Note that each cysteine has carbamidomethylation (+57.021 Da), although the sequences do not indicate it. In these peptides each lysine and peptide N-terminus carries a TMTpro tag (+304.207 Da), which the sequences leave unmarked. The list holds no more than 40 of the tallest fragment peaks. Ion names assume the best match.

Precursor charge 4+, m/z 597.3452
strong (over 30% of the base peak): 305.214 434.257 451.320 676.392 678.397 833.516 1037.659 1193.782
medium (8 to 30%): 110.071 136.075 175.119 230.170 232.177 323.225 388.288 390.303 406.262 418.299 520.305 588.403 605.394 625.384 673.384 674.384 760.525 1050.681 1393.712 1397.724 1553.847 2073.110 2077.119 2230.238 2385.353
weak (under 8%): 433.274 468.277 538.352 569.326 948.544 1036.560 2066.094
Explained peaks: y1 +R 175.119, y4 +PKE 833.516, y5 +D 948.544, b4 1050.681, b8 1553.847, whole tag 305.214
Top candidate: KIAELCDDPKER - 90%
Modified residues: only the fixed ones
Formula: C85[13C]21H179N21[15N]6O31S
Monoisotopic mass: 2385.3508 Da
Mass error: +0.4 ppm
Matched intensity: 22%
Bonds covered: 4 of 11
Protein's organism: Mus musculus
Measured neutral mass: 2385.352 Da
Order not shown by the fragments: K1-E4, L5-D7, P9-E11

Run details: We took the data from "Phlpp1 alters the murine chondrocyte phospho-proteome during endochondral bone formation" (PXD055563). The sample derives from Mus musculus. The sample: material: chondrocytes; extract: total protein (unenriched); fraction: 07. The peptides result from digestion with trypsin. Acquisition instrument: Orbitrap Fusion Lumos.